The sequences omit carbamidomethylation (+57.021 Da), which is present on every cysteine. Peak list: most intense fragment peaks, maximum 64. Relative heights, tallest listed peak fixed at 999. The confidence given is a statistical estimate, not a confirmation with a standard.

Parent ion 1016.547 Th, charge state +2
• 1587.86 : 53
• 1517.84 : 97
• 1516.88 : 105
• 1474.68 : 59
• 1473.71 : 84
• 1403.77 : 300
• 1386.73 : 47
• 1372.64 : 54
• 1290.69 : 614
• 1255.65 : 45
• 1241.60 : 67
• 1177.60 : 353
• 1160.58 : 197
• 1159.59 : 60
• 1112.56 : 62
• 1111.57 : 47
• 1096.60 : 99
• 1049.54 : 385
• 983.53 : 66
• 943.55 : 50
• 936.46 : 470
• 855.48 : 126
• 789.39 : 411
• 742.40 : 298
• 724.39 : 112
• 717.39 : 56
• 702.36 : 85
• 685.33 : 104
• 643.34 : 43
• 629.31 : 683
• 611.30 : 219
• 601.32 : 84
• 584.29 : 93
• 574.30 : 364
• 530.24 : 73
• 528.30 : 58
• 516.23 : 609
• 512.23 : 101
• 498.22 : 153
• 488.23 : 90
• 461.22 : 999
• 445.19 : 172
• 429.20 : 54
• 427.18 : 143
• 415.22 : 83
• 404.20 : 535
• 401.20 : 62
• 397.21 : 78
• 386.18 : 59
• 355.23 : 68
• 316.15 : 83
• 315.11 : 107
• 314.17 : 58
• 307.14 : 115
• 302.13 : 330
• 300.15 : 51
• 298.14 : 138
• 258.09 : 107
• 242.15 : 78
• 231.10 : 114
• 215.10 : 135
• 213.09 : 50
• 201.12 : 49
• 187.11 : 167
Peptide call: DVTEALILQLFSQIGPCK
Reliability: 99%
Close rivals: none
Modifications: only the fixed ones | Formula: C91H150N22O28S | Theoretical neutral mass: 2031.0711 Da | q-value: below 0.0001 | Organism: Homo sapiens | Measured neutral mass: 2031.079 Da | Order not fixed by the main ion series: D1-V2, C17-K18
What each peak is: {"307.14": "y2 +CK", "404.20": "y3 +P", "461.22": "y4 +G", "574.30": "y5 +I", "702.36": "y6 +Q", "789.39": "y7 +S", "936.46": "y8 +F", "1049.54": "y9 +L", "1177.60": "y10 +Q", "1290.69": "y11 +L", "1403.77": "y12 +I", "215.10": "b2 +DV", "316.15": "b3 +T", "445.19": "b4 +E", "516.23": "b5 +A", "629.31": "b6 +L", "742.40": "b7 +I", "855.48": "b8 +L", "983.53": "b9 +Q", "386.18": "y3-H2O", "685.33": "y6-NH3", "1159.59": "y10-H2O", "1160.58": "y10-NH3", "1386.73": "y12-NH3", "298.14": "b3-H2O", "427.18": "b4-H2O", "498.22": "b5-H2O", "611.30": "b6-H2O", "724.39": "b7-H2O", "187.11": "a2", "488.23": "a5", "601.32": "a6", "201.12": "int(VT)", "213.09": "int(TE-H2O)", "231.10": "int(TE)", "242.15": "int(LQ)", "258.09": "int(PC)", "302.13": "int(TEA)", "314.17": "int(EAL)", "315.11": "int(GPC)", "355.23": "int(ILQ)", "401.20": "int(VTEA)", "415.22": "int(TEAL)"}

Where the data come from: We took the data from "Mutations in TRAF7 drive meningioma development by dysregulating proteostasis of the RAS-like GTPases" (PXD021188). Derived from Homo sapiens. Experimental condition: material: primary meningeal cells; extract: tryptic digest, total proteome. The digestion used trypsin. The instrument used was Q Exactive HF.